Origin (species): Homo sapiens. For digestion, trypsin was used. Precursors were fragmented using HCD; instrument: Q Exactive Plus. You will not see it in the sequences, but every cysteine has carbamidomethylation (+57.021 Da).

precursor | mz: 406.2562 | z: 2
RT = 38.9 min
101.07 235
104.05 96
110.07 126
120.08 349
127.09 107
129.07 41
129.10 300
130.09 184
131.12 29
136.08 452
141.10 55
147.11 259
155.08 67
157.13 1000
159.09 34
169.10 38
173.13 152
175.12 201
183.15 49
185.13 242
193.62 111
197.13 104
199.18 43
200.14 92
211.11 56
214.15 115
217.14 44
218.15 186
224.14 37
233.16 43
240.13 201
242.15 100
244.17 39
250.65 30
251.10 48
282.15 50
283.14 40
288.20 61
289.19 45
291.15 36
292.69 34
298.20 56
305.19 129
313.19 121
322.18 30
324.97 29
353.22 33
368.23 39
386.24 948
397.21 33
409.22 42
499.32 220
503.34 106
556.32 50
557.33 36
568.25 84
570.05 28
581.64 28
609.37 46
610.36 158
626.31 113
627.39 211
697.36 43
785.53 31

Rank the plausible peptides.
  ALQIPAAK (confidence 0.99)

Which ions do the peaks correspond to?
y1 = 147.11, y2 = 218.15, y3 = 289.19, y4 = 386.24, y4^2 = 193.62, y5 = 499.32, y6 = 627.39, b2 = 185.13, b3 = 313.19, y1-18 = 129.10, y1-17 = 130.09, y2-18 = 200.14, y4-18 = 368.23, y6-17 = 610.36, a2 = 157.13, int PA-28 = 141.10, int PA = 169.10, int LQ-28 = 214.15, int PAA = 240.13, int LQ = 242.15, int IPAA = 353.22, immonium Q = 101.07

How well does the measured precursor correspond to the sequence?
The error is +1.9 ppm, given a calculated m/z of 406.2554.

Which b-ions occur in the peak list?
b2 and b3.

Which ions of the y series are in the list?
y1, y2, y3, y4, y5 and y6.

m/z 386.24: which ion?
That peak, m/z 386.24, is y4: the last 4 residues (PAAK), charge 1+.